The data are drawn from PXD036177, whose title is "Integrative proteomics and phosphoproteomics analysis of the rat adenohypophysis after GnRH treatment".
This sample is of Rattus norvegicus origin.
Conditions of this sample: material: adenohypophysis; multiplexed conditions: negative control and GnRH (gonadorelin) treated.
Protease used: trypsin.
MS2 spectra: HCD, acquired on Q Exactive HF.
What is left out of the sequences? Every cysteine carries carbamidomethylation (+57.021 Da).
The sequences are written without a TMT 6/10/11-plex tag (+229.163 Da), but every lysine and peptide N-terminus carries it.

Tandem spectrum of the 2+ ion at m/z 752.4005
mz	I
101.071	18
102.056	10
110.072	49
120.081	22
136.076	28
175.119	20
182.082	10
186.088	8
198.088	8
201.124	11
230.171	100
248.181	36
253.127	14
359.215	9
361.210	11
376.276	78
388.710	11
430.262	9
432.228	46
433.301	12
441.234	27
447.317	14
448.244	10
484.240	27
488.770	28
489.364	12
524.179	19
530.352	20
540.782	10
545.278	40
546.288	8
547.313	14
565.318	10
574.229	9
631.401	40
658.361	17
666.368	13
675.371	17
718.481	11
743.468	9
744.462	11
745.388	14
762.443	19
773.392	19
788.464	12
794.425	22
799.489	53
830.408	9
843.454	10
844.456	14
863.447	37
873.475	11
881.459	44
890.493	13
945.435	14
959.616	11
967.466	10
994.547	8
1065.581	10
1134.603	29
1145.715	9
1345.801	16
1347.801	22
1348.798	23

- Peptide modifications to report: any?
  Negative.

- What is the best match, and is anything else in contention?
  AYTTQSLASVAY
Conf.: confident, 99%
Other candidates: none in contention

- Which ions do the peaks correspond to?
  101.07: imm. Q, 136.08: imm. Y, 182.08: y1, 230.17: tag ion, 547.31: b3-H2O, 565.32: b3, 666.37: b4, 794.43: b5, 863.45: b6-H2O, 881.46: b6, 994.55: b7, 1065.58: b8, 1134.60: b9-H2O

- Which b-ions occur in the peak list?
  b3, b4, b5, b6, b7 and b8.